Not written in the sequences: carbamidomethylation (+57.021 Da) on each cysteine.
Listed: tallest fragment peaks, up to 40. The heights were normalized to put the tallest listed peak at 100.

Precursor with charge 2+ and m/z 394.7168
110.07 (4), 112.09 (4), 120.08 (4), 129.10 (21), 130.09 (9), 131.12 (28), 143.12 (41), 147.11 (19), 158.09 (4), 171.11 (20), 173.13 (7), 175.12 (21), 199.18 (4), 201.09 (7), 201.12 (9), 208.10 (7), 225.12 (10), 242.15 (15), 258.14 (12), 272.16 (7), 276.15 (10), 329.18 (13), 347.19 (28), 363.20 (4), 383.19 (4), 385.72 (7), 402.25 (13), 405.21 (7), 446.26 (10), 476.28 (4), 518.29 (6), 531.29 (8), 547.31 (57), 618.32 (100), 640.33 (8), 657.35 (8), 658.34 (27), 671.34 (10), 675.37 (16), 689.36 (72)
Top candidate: VASENLR
Posterior probability: 99%
Modifications: none | Molecular formula: C32H57N11O12 | Calculated monoisotopic mass: 787.4188 Da | Mass error: +0.3 ppm | Matched intensity: 46% | Bonds covered: 5 of 6 | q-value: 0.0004 | From protein: Nuclear mitotic apparatus protein 1 (NUMA1, Q14980) | Protein positions: 1306-1312
Peak identities:
110.07 4 ?
112.09 4 R-NH3 immonium
120.08 4 ?
129.10 21 ?
130.09 9 ?
131.12 28 ?
143.12 41 a2
147.11 19 ?
158.09 4 y1-NH3
171.11 20 b2
173.13 7 ?
175.12 21 y1
199.18 4 ?
201.09 7 ?
201.12 9 ?
208.10 7 ?
225.12 10 ?
242.15 15 ?
258.14 12 b3
272.16 7 ?
276.15 10 ?
329.18 13 ?
347.19 28 ?
363.20 4 ?
383.19 4 ?
385.72 7 ?
402.25 13 y3
405.21 7 ?
446.26 10 ?
476.28 4 ?
518.29 6 ?
531.29 8 y4
547.31 57 ?
618.32 100 y5
640.33 8 ?
657.35 8 ?
658.34 27 ?
671.34 10 y6-H2O
675.37 16 ?
689.36 72 y6

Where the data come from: organism=Homo sapiens. Sample conditions: material: right atrium biopsy; clinical group: mitral valve regurgitation; fraction: 10. enzyme=trypsin. The mass spectrometer used was Q Exactive, with HCD as the fragmentation method.